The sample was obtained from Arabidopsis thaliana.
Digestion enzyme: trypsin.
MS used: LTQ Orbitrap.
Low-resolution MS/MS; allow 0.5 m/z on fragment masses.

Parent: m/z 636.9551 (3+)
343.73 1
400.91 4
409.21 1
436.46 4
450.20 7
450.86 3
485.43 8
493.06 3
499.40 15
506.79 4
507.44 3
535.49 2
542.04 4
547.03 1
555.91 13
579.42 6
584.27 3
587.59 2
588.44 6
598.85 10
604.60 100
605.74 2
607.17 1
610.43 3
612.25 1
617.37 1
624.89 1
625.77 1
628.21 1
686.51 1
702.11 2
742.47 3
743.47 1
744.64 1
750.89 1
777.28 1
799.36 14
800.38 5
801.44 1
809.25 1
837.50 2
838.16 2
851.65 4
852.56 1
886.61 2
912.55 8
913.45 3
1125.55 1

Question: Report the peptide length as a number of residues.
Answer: 16 amino acid residues.

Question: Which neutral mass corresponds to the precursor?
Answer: 1907.843 Da [(m/z − 1.00728) × 3].

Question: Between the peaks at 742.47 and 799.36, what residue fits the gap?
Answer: A residue mass of 57.02, that of glycine (G), matches the observed gap of 56.89.

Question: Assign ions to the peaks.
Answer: 742.47 y6, 799.36 y7 +G, 912.55 y8 +I, 886.61 y15++, 499.40 b8++, 555.91 b9++ +I, 584.27 b10++ +G, 837.50 y15-H3PO4++, 400.91 b7-H3PO4++, 604.60 prec-H3PO4+++, 743.47 y6 iso1, 913.45 y8 iso1

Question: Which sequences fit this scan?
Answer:
* HGERHS[+79.9663]NVIGGFEAYR (99%)